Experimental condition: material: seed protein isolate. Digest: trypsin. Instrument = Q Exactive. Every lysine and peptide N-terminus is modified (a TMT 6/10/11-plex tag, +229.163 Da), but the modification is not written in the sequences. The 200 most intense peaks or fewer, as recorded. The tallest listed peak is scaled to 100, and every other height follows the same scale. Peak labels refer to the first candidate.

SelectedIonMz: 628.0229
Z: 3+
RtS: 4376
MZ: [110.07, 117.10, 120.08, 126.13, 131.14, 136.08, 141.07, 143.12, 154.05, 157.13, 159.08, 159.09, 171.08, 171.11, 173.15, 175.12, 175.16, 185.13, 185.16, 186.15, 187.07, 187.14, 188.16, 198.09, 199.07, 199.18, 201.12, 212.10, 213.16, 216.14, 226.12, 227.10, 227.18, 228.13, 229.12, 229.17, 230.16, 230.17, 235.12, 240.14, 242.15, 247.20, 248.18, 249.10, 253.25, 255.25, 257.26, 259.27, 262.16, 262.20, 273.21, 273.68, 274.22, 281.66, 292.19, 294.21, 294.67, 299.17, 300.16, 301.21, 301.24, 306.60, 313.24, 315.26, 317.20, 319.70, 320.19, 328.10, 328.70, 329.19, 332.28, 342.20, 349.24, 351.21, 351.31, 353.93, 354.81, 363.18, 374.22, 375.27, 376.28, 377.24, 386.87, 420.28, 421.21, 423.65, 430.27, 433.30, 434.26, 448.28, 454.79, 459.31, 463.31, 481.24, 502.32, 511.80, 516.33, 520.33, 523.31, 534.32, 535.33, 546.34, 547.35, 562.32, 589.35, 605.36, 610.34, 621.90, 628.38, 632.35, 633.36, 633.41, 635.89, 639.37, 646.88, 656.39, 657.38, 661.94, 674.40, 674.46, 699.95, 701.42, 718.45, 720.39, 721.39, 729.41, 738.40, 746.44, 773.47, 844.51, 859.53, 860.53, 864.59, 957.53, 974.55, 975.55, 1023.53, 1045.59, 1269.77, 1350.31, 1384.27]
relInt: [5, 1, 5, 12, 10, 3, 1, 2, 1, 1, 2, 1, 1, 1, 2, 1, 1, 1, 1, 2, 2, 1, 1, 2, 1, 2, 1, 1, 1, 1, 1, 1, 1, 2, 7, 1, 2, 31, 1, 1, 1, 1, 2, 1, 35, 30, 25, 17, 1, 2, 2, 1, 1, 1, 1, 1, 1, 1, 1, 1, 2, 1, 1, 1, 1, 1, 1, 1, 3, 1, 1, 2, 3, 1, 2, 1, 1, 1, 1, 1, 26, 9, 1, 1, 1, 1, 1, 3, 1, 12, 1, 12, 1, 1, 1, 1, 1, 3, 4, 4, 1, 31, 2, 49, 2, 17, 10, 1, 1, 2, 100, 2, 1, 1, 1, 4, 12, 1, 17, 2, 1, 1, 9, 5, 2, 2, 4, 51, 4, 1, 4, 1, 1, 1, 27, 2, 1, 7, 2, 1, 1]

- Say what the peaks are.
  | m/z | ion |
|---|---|
| 120.08 | F immonium |
| 126.13 | reporter |
| 131.14 | reporter |
| 143.12 | int AV-CO |
| 157.13 | int AL-CO |
| 159.08 | int DA-CO |
| 171.11 | int AV |
| 185.13 | int AL |
| 187.07 | int DA |
| 199.18 | int LL-CO |
| 201.12 | int LD-CO |
| 227.18 | int LL |
| 228.13 | int VQ |
| 229.12 | int LD |
| 230.16 | y2-CH4SO²⁺ |
| 230.17 | tag ion |
| 262.16 | y2²⁺ |
| 299.17 | int NAL |
| 300.16 | int LDA |
| 342.20 | int LLD |
| 349.24 | a1 |
| 376.28 | y1 |
| 377.24 | b1 |
| 420.28 | a2 |
| 430.27 | b2-H2O |
| 448.28 | b2 |
| 459.31 | y2-CH4SO |
| 523.31 | y2 |
| 534.32 | a3 |
| 535.33 | a3+i |
| 546.34 | y3-CH4SO |
| 547.35 | y3-CH4SO+i |
| 562.32 | b3 |
| 605.36 | a4 |
| 610.34 | y3 |
| 633.36 | b4 |
| 674.40 | y4-CH4SO |
| 718.45 | a5 |
| 720.39 | y4-H2O |
| 721.39 | y4-H2O+i |
| 729.41 | b5-NH3 |
| 738.40 | y4 |
| 746.44 | b5 |
| 773.47 | y5-CH4SO |
| 844.51 | y6-CH4SO |
| 859.53 | b6 |
| 860.53 | b6+i |
| 957.53 | b7-NH3 |
| 974.55 | b7 |
| 975.55 | b7+i |
| 1023.53 | y7 |
| 1045.59 | b8 |

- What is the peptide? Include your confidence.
  FANALLDAVQSM(+15.99)K
Confidence in the match: confident, 99%

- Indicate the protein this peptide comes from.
  Succinate-semialdehyde dehydrogenase (KIW84_010327, A0A9D4YJN2, Pisum sativum), residues 394 to 406.

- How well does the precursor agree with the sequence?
  The error is +1.8 ppm relative to the theoretical m/z of 628.0218.